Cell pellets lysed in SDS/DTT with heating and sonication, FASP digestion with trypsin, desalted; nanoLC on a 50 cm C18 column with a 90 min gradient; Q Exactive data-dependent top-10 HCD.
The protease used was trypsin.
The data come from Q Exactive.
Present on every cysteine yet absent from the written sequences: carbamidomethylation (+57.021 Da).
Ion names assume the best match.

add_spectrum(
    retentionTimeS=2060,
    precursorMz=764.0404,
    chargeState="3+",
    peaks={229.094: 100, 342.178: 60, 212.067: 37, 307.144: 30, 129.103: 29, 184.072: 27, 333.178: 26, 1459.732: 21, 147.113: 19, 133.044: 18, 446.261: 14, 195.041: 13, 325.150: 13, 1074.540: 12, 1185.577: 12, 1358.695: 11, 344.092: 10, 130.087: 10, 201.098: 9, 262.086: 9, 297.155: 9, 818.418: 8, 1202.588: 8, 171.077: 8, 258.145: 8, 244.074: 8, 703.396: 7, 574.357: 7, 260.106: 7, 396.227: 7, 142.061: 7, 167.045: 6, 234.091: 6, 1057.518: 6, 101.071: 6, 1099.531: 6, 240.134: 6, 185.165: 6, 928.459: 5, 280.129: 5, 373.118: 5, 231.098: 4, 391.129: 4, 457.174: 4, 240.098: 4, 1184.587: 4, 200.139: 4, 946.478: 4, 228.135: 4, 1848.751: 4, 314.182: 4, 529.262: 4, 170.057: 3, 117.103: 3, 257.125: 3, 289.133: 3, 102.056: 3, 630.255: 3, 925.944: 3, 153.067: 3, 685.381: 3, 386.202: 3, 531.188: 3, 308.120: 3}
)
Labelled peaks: y1 at 147.113, y3 at 333.178, y4 at 446.261, y5 at 574.357, y6 at 703.396, y7 at 818.418, y8 at 946.478, y9 at 1074.540, y10 at 1202.588, y12 at 1358.695, y13 at 1459.732, b2 at 229.094, b3 at 342.178, y1-H2O at 129.103, y1-NH3 at 130.087, y2-H2O at 258.145, y6-H2O at 685.381, y8-H2O at 928.459, y9-NH3 at 1057.518, y9-NH3++ at 529.262, y10-H2O at 1184.587, y10-NH3 at 1185.577, b2-NH3 at 212.067, b3-NH3 at 325.150, a2 at 201.098, a3 at 314.182, internal NL-CO at 200.139, internal NL at 228.135, internal TE at 231.098, internal CT-CO at 234.091, internal CT-H2O at 244.074, internal QQ at 257.125, internal VC at 260.106, internal CT at 262.086, internal CTE-H2O at 373.118, internal TGVQ at 386.202, internal CTE at 391.129, Imm-Q at 101.071, Imm-E at 102.056, Imm-C(cam) at 133.044
Peptide call: NNLVCTETGVQQQDEKIGEK
Match confidence: 99%
Alternative assignments: none
Calculated mass: 2289.0907 Da | Precursor mass error: +3.8 ppm | Explained intensity: 75% | Bond coverage: 13 of 19 | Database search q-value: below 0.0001 | From protein: Sodium/glutamate symporter (gltS, A0A0B7GUP9) | Order not fixed by the main ion series: V4-E7, G9-V10, G18-E19